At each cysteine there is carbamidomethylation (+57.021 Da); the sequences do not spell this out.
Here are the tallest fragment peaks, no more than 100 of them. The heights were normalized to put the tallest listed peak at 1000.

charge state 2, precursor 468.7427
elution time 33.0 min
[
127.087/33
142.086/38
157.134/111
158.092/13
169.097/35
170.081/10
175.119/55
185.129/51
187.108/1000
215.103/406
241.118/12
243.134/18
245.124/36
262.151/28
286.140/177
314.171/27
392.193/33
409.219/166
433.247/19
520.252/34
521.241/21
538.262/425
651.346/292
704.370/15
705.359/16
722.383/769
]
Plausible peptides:
#1 DVAIEFSR	confident, 99%
Theoretical neutral mass: 935.4712 Da; Intensity explained: 96%; Neutral mass: 935.471 Da; Order not fixed by the main ion series: D1-V2
Identified fragments:
- internal AI-CO, 157.134
- y1-NH3, 158.092
- y1, 175.119
- internal AI, 185.129
- a2, 187.108
- b2, 215.103
- internal IE, 243.134
- y2-NH3, 245.124
- y2, 262.151
- b3, 286.140
- internal AIE, 314.171
- y3-NH3, 392.193
- y3, 409.219
- y4-H2O, 520.252
- y4, 538.262
- y5, 651.346
- y6-H2O, 704.370
- y6-NH3, 705.359
- y6, 722.383

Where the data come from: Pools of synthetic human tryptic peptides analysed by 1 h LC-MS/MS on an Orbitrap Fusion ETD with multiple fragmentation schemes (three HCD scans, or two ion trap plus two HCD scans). Sample details: run type: standard. Fragmentation used: HCD. Sample: chemically synthesised peptides.